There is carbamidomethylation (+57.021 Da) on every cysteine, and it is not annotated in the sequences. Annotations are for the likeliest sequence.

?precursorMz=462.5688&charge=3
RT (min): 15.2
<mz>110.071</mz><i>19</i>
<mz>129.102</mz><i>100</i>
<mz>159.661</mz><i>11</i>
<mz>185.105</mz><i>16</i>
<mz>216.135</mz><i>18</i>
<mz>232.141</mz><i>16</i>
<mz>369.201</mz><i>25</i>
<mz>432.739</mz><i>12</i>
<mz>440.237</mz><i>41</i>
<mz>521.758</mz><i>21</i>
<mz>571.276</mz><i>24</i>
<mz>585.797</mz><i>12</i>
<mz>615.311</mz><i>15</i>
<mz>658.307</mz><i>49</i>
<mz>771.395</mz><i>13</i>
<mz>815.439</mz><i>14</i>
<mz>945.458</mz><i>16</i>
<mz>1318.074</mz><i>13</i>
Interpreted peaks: 658.307 [y6] | 440.237 [y4] | 369.201 [y3] | 571.276 [y5] | 521.758 [y10++] | 110.071 [immonium H] | 216.135 [internal SK] | 232.141 [y2] | 185.105 [y3++] | 945.458 [y9] | 615.311 [b7] | 771.395 [y7]
Possible sequences: {"AGSKPSSLSMAHGR": "99%"}
Calculated monoisotopic mass: 1384.6881 Da; Error: -2.6 ppm; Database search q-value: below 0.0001; Taxon: Mus musculus; Precursor neutral mass: 1384.685 Da

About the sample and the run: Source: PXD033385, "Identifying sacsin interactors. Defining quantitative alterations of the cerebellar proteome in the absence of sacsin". The study's record names Homo sapiens and Mus musculus. The sample: strain: C57BL/6; material: cerebellum; genotype: wild type; extract: whole tissue lysate (8 M urea); method: Orbitrap Exploris 480. The proteins had been digested by trypsin. Fragmentation type: HCD.